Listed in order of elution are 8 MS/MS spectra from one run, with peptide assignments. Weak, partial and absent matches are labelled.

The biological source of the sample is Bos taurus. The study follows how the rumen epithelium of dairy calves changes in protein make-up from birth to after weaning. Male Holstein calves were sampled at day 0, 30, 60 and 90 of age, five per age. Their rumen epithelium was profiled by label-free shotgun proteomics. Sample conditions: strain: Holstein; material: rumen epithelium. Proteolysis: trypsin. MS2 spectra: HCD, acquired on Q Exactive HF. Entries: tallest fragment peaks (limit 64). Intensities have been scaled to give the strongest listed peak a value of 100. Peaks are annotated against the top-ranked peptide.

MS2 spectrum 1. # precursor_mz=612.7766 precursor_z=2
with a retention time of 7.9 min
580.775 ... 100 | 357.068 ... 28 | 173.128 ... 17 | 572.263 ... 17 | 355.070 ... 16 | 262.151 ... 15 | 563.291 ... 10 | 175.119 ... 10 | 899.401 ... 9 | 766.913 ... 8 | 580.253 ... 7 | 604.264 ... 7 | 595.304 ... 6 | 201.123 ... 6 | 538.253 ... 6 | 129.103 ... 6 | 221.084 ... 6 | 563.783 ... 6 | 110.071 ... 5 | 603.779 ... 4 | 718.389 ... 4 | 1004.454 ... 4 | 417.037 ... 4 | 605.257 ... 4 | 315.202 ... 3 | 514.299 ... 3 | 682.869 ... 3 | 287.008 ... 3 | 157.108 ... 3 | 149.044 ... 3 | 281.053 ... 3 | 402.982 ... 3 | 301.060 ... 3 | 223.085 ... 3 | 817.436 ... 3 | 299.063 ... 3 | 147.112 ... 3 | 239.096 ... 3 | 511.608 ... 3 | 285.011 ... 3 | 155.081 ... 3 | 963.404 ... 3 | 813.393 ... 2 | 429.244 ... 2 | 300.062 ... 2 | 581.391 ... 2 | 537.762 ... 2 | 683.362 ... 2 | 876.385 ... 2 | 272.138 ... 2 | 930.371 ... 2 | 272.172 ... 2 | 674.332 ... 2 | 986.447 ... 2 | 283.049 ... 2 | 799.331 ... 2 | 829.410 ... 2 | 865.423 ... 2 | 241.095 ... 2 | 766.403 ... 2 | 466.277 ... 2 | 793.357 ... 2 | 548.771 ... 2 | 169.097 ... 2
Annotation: 175.119 (y1 +R); 262.151 (y2 +S); 793.357 (y6); 674.332 (b5); 963.404 (b7 +C[Carbamidomethyl]E); 157.108 (y1-18); 876.385 (y7-64); 1004.454 (y8-64); 899.401 (b7-64); 580.775 (precursor-64^2+); 603.779 (precursor-18^2+); 604.264 (precursor-17^2+)
Peptide: RQM[Oxidation]ELC[Carbamidomethyl]ESR (90%)
PTMs: oxidation on M3 and carbamidomethylation on C6
Chemical formula: C46H81N17O18S2
Precursor error: -0.0 ppm
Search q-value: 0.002
Measured neutral mass: 1223.539 Da
Stretches of unproven order: R1-M3, E4-L5, C6-E7

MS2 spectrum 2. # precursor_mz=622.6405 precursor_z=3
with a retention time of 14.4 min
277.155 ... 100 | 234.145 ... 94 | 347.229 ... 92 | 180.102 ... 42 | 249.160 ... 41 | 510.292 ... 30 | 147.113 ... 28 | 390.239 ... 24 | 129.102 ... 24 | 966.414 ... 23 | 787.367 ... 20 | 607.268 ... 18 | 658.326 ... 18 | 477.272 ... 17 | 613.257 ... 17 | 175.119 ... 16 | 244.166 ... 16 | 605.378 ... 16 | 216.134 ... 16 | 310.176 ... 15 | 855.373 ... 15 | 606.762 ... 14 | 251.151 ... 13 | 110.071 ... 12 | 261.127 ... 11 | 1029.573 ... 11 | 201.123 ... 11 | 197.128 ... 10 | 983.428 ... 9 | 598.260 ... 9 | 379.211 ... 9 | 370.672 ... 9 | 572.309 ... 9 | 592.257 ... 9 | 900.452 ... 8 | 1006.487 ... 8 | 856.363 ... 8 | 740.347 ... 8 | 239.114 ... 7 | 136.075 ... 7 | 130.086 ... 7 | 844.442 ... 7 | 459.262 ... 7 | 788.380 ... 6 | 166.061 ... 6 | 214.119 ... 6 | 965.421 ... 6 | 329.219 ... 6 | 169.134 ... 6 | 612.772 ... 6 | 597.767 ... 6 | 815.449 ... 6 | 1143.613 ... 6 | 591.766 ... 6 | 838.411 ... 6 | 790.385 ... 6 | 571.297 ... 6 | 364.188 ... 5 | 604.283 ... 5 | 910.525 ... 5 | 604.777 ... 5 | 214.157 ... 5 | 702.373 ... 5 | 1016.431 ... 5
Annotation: 175.119 (y1 +R); 571.297 (y5); 658.326 (y6 +S); 787.367 (y7 +E); 900.452 (y8 +L); 251.151 (b2 +LH); 379.211 (b3 +Q); 838.411 (b8); 607.268 (y11-17^2+); 110.071 (imm. H)
Peptide: LHQISGSDQLESTAHSR (90%)
PTMs: none
Chemical formula: C76H124N26O29
Precursor error: -1.6 ppm
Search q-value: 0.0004
Measured neutral mass: 1864.900 Da
Stretches of unproven order: L1-H2, I4-D8, T13-S16

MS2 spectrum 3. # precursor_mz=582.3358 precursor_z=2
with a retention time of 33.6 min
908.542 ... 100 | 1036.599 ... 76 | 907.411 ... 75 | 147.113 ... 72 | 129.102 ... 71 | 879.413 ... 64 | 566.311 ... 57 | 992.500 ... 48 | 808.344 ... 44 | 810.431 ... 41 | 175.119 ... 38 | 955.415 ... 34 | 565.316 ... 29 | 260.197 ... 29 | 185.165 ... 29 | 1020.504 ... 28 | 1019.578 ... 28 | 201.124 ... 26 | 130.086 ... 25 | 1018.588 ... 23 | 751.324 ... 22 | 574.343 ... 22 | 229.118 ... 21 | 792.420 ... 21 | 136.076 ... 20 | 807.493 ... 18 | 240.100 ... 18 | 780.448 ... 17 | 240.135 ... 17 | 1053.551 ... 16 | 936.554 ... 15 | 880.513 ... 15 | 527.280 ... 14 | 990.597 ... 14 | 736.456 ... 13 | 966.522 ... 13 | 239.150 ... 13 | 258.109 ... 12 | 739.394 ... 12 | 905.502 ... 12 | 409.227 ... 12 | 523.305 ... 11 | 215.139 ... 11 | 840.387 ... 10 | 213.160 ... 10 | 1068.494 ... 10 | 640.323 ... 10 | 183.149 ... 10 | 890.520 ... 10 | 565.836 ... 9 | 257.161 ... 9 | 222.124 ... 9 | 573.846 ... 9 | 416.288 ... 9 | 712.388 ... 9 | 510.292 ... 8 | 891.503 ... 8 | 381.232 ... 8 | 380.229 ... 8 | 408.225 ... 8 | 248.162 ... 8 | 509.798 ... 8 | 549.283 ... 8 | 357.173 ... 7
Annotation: 147.113 (y1 +K); 248.162 (y2 +T); 736.456 (y6); 229.118 (b2 +VE); 527.280 (b5 +AQV); 129.102 (y1-18); 130.086 (y1-17); 201.124 (a2); 136.076 (imm. Y)
Peptide: VEAQVYILTK (80%); else VEQAVYILTK (10%)
The order of two neighbouring residues is in doubt.
Measured neutral mass: 1162.657 Da

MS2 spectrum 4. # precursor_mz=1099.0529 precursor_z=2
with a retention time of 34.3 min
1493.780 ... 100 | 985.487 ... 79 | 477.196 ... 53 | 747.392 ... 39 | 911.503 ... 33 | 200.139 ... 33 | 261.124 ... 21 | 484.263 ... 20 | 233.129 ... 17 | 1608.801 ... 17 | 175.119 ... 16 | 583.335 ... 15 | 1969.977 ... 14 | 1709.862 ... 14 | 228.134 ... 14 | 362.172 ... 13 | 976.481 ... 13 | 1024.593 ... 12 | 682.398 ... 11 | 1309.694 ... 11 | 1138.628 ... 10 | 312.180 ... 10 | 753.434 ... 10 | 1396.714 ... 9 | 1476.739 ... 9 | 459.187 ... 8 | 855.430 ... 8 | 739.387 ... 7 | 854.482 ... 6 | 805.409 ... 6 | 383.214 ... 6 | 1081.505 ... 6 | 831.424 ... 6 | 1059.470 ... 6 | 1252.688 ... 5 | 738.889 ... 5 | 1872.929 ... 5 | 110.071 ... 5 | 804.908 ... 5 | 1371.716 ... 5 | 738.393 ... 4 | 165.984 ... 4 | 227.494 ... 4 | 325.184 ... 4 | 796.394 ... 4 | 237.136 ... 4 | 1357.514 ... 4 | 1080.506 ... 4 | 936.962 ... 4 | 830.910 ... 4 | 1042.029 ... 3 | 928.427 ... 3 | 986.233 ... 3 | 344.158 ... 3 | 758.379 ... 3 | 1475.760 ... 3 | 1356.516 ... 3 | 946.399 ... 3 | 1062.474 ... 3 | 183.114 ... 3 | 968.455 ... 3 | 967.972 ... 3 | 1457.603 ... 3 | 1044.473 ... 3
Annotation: 175.119 (y1 +R); 312.180 (y2 +H); 383.214 (y3 +A); 484.263 (y4 +T); 583.335 (y5 +V); 682.398 (y6 +V); 753.434 (y7 +A); 854.482 (y8 +T); 911.503 (y9 +G); 1024.593 (y10 +L); 1138.628 (y11 +N); 1309.694 (y13 +GN); 1396.714 (y14 +S); 1493.780 (y15 +P); 747.392 (y15^2+); 1608.801 (y16 +D); 804.908 (y16^2+); 1709.862 (y17 +T); 855.430 (y17^2+); 1872.929 (y18 +Y); 936.962 (y18^2+); 1969.977 (y19 +P); 985.487 (y19^2+); 1042.029 (y20^2+ +I); 228.134 (b2 +NI); 325.184 (b3 +P); 1059.470 (b10); 1475.760 (y15-18); 1476.739 (y15-17); 738.393 (y15-18^2+); 796.394 (y16-17^2+); 976.481 (y19-18^2+); 200.139 (a2); 233.129 (internal PY-28); 261.124 (internal PY); 344.158 (internal PYT-18); 362.172 (internal PYT); 477.196 (internal PYTD); 110.071 (imm. H); 738.889 (y15-18^2+ M+1); 739.387 (y15-18^2+ M+2); 805.409 (y16^2+ M+1)
Peptide: NIPYTDPSGNNLGTAVVTAHR (99%)
PTMs: none
Chemical formula: C94H149N29O32
Precursor error: -0.5 ppm
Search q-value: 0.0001
Measured neutral mass: 2196.091 Da
Stretches of unproven order: G9-N10

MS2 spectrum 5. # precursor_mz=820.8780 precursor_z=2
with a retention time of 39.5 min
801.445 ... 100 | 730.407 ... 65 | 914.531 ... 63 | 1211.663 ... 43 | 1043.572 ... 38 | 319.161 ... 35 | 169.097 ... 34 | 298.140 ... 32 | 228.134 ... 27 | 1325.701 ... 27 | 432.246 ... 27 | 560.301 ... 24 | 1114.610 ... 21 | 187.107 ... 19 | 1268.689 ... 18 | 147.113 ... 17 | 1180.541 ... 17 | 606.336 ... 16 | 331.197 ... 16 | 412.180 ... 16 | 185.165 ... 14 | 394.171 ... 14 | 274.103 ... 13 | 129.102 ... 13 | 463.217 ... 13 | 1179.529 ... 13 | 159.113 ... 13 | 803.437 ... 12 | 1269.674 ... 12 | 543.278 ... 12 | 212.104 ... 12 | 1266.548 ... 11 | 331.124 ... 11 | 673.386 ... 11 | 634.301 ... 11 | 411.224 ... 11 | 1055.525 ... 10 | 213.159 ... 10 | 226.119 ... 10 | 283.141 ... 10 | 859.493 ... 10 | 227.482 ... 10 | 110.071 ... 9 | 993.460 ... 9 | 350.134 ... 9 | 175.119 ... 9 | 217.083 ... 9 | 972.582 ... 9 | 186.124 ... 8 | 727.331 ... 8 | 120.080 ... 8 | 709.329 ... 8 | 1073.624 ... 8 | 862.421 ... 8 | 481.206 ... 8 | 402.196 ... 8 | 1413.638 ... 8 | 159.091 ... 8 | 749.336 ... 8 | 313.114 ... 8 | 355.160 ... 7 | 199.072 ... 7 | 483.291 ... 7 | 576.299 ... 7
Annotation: 147.113 (y1 +K); 331.197 (y3 +PS); 634.301 (y6 +STD); 749.336 (y7 +D); 862.421 (y8 +L); 993.460 (y9 +M); 1179.529 (y11 +GE); 1266.548 (y12 +S); 1413.638 (y13 +F); 228.134 (b2 +LN); 129.102 (y1-18); 120.080 (imm. F); 1180.541 (y11 M+1)
Peptide: LNFSGEMLDSTDPSK (90%)
PTMs: none
Chemical formula: C69H109N17O27S
Precursor error: +0.9 ppm
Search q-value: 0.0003
Measured neutral mass: 1639.741 Da
Stretches of unproven order: L1-N2, G5-E6, S10-D12, P13-S14
Apparently also in the isolation window: VSEGGPAEIAGLQIGDK (2+), giving 187.107 (b2); 319.161 (y3); 432.246 (y4); 560.301 (y5); 673.386 (y6); 727.331 (b8); 730.407 (y7); 801.445 (y8); 914.531 (y9); 1043.572 (y10); 1114.610 (y11); 1211.663 (y12); 1268.689 (y13); 1325.701 (y14)

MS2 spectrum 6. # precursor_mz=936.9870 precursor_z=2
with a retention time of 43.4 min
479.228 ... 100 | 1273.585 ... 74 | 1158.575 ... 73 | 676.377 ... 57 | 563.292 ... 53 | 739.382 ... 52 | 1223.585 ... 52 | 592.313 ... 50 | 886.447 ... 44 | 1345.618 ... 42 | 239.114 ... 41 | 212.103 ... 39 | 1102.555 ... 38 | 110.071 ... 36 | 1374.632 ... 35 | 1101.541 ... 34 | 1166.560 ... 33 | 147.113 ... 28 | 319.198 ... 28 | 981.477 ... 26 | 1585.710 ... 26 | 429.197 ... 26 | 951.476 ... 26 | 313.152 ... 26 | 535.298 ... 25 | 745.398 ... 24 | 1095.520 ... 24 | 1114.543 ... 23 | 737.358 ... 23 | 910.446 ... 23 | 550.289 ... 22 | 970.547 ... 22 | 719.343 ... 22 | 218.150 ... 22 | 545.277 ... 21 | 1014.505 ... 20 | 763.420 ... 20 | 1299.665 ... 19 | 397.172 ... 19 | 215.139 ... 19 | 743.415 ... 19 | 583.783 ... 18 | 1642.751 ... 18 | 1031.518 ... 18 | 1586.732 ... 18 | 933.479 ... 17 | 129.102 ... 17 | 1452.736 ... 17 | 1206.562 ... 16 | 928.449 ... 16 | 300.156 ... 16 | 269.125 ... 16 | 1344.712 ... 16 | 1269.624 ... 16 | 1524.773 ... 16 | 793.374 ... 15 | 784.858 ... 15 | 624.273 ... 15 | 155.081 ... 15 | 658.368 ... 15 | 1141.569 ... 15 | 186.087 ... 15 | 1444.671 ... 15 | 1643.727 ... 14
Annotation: 743.415 (y6); 970.547 (y8 +NL); 1299.665 (y11 +DDV); 928.449 (precursor-17^2+)
Peptide: LLSEMDDVNLQVQNVR (60%)
Measured neutral mass: 1871.959 Da
Apparently also in the isolation window: HTGPGILSM[Oxidation]ANAGPNTNGSQFFIC[Carbamidomethyl]TAK (3+), giving 147.113 (y1); 218.150 (y2); 239.114 (b2); 319.198 (y3); 479.228 (y4); 563.292 (b6); 592.313 (y5); 676.377 (b7); 739.382 (y6); 886.447 (y7); 910.446 (b9); 981.477 (b10); 1014.505 (y8); 1095.520 (b11); 1101.541 (y9); 1166.560 (b12); 1223.585 (b13)

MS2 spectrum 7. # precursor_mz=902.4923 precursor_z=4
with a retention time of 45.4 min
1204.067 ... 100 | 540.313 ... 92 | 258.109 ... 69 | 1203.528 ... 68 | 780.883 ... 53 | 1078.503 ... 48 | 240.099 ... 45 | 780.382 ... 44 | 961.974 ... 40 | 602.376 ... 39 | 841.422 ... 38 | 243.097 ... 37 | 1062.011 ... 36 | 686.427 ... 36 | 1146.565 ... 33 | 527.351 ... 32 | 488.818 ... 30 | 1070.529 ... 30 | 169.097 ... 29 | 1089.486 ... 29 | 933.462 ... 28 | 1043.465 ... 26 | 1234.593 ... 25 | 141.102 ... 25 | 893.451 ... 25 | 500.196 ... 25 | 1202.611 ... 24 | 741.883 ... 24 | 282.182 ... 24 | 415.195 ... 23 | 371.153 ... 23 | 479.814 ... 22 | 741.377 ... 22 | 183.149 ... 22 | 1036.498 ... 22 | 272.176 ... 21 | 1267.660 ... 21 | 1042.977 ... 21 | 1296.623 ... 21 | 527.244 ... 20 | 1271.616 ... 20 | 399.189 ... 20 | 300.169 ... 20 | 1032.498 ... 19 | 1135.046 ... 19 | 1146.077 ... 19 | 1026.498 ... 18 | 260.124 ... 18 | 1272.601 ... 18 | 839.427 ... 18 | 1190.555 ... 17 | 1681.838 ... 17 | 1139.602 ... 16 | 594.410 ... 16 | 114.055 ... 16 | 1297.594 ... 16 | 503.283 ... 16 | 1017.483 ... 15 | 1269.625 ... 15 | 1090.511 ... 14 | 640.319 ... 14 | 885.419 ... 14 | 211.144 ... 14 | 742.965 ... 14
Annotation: 503.283 (y4); 1139.602 (y10); 1267.660 (y12 +GA); 1681.838 (y16); 841.422 (y16^2+); 933.462 (y18^2+ +PS); 961.974 (y19^2+ +G); 1026.498 (y20^2+ +E); 1062.011 (y21^2+ +A); 1202.611 (y24^2+ +PAI); 594.410 (b5); 488.818 (b9^2+); 602.376 (b11^2+ +IN); 686.427 (b13^2+ +PA); 742.965 (b14^2+ +I); 1017.483 (y20-18^2+); 479.814 (b9-18^2+); 240.099 (internal AEG-18); 258.109 (internal AEG); 282.182 (internal LPA); 371.153 (internal EGPS)
Peptide: RKPVLPALTINPAIAEGPSPTSEGASEAHLVDLQK (90%)
PTMs: none
Chemical formula: C159H264N44O51
Precursor error: -0.4 ppm
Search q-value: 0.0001
Measured neutral mass: 3605.940 Da
Stretches of unproven order: R1-L5, P6-T9, I10-N11, P12-A13, P18-S19, P20-E23, G24-A25, S26-V31, D32-K35

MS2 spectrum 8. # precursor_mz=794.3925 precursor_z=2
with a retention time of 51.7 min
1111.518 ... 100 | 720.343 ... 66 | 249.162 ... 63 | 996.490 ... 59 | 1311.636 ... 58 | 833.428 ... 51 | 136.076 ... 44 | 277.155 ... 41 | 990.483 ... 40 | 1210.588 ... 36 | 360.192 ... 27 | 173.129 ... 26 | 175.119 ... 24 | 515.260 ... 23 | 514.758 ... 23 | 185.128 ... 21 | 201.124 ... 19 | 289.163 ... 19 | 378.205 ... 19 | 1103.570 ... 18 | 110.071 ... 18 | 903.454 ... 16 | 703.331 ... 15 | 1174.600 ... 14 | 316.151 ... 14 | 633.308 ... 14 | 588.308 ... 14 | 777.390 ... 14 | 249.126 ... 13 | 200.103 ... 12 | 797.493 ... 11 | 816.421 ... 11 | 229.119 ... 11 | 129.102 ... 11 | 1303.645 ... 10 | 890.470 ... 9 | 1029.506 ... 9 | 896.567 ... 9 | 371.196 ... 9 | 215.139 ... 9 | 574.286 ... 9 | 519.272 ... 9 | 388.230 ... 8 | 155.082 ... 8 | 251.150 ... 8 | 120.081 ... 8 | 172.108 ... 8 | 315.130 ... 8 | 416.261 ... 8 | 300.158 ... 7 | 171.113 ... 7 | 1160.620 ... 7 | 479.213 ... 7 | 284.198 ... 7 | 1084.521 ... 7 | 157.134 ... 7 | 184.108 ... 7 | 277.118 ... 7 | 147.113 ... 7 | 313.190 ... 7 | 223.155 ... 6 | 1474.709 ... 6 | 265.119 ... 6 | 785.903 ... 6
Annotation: 175.119 (y1 +R); 289.163 (y3 +GG); 388.230 (y4 +V); 519.272 (y5 +M); 633.308 (y6 +N); 720.343 (y7 +S); 833.428 (y8 +L); 996.490 (y9 +Y); 1111.518 (y10 +D); 1210.588 (y11 +V); 1311.636 (y12 +T); 1474.709 (y13 +Y); 277.155 (b2 +LY); 378.205 (b3 +T); 360.192 (b3-18); 574.286 (b5-18); 249.162 (a2); 173.129 (internal TV-28); 201.124 (internal TV); 265.119 (internal YT); 316.151 (internal TVD); 479.213 (internal YTVD); 136.076 (imm. Y)
Peptide: LYTVDYLSNMVGGR (99%)
PTMs: none
Chemical formula: C70H110N18O22S
Precursor error: -3.7 ppm
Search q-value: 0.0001
Measured neutral mass: 1586.770 Da
Stretches of unproven order: none
Apparently also in the isolation window: LAVEALSSLDGDLAGR (2+), giving 185.128 (b2); 284.198 (b3); 416.261 (y4); 588.308 (y6); 816.421 (y8); 903.454 (y9); 990.483 (y10); 1103.570 (y11); 1174.600 (y12); 1303.645 (y13)